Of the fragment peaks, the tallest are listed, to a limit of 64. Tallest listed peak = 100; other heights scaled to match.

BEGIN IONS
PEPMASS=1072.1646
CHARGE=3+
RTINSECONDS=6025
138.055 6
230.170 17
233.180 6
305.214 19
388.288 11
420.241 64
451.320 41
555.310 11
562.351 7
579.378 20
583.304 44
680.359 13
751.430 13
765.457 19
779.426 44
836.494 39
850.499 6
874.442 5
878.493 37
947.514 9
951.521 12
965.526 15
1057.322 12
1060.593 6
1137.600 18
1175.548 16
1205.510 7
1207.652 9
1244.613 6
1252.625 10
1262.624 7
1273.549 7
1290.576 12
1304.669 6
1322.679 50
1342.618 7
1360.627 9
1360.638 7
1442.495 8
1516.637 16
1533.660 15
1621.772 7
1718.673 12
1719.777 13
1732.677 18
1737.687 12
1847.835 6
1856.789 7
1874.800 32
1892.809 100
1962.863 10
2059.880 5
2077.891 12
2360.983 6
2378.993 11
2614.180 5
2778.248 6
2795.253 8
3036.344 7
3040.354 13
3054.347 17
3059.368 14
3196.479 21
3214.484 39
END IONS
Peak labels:
y1 451.320
y2 579.378
y3 765.457
y4 836.494
y5 951.521
y6 1137.600
y7 1252.625
y12 1892.809
y20 2795.253
b1 420.241
b2 583.304
b3 680.359
b4 779.426
b5 878.493
b6 965.526
b8 1207.652
b9 1322.679
b12 1719.777
b13 1847.835
b14 1962.863
b15 2077.891
b17 2378.993
y2-NH3 562.351
y12-H2O 1874.800
y19-H2O 2614.180
b6-H2O 947.514
b7-H2O 1060.593
b9-H2O 1304.669
b15-H2O 2059.880
b17-H2O 2360.983
a2 555.310
a4 751.430
a5 850.499
parent 3214.484
intact tag 305.214
Putative peptide: [TMTpro]-DYPVVSIEDPFDQDDWDAWQK[TMTpro], carrying a calcium ion in place of two protons (+37.947 Da) at an undetermined site - fairly high

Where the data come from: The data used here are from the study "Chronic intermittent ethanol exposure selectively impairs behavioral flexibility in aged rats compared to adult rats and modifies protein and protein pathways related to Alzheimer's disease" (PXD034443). Sample: Rattus norvegicus. Recorded for this sample: material: hippocampus; time: young adult (8 weeks old at start); tmt mix: ethanol gavage and water gavage rats; fraction: 17. Proteolysis: trypsin. Instrument used: Q Exactive HF.